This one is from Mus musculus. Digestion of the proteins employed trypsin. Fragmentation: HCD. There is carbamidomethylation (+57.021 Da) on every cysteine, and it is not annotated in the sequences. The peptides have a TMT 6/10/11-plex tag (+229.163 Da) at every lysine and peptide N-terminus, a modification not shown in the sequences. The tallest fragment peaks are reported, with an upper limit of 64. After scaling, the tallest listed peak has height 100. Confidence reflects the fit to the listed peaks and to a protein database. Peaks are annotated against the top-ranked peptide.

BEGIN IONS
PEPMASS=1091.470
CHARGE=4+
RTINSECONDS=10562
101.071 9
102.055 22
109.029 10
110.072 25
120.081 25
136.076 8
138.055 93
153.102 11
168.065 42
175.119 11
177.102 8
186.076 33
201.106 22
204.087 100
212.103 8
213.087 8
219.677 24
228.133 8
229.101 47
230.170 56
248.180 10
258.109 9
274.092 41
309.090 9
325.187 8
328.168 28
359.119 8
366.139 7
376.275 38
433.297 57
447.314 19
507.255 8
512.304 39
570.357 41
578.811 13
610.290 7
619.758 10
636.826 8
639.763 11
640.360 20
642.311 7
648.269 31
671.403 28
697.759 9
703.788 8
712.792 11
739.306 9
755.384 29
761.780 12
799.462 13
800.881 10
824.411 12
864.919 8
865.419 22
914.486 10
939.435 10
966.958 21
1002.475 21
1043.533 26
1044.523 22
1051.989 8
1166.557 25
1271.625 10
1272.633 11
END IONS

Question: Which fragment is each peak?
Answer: 376.275 is y1 +K, 433.297 is y2 +G, 570.357 is y3 +H, 671.403 is y4 +T, 799.462 is y5 +Q, 914.486 is y6 +D, 1043.533 is y7 +E, 578.811 is y8++ +I, 800.881 is y12++, 864.919 is y13++ +Q, 966.958 is y15++ +GF, 1002.475 is y16++ +A, 512.304 is b3 +GPQ, 640.360 is b4 +Q, 755.384 is b5 +D, 824.411 is b6-H3PO4, 939.435 is b7-H3PO4, 228.133 is int(LGG), 258.109 is int(GEA), 328.168 is int(PMV), 359.119 is int(QDD), 101.071 is immonium Q, 102.055 is immonium E, 110.072 is immonium H, 120.081 is immonium F, 230.170 is cleaved tag

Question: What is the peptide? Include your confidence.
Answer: GPQQDS(ph)DS(ph)DDGEALGGNPMVAGFQDDVDIEDQTHGK
ID confidence: 0.99